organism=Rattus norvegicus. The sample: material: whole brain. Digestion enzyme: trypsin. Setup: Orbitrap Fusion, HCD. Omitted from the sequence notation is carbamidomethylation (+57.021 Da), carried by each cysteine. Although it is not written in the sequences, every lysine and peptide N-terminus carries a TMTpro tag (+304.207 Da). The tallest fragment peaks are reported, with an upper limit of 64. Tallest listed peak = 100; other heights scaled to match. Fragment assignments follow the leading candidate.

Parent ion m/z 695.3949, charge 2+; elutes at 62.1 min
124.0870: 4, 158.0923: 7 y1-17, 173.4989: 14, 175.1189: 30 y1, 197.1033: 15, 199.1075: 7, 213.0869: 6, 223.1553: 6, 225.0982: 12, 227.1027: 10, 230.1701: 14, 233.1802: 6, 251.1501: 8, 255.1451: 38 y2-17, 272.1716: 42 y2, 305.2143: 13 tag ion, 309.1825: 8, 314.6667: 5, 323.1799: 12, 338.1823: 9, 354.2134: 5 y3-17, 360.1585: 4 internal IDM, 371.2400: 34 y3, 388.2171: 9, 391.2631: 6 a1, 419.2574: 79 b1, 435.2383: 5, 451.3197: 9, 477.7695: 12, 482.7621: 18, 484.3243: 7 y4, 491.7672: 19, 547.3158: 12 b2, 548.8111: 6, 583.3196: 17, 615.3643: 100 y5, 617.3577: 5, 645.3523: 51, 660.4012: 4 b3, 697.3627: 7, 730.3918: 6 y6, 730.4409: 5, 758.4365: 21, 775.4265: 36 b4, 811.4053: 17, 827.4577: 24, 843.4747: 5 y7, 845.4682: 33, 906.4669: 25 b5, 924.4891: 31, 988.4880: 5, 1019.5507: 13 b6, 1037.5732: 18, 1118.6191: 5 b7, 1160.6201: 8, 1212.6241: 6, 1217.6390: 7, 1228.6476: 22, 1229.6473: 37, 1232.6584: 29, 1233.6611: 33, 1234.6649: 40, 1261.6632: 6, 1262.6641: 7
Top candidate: NQIDMLVPR
ID confidence: near certain, 99%
Calculated mass: 1388.7771 Da
Intensity explained: 42%
Cleavages seen: 8 of 8
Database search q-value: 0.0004
Observed mass: 1388.775 Da
Stretches of unproven order: none
Looks chimeric with: NPEISHLLNNPDIM[+15.9949]R, 3+, precursor 695.04. Ions: y3 435.2383, b3 645.3523, b4 758.4365, b5 845.4682, y8 988.4880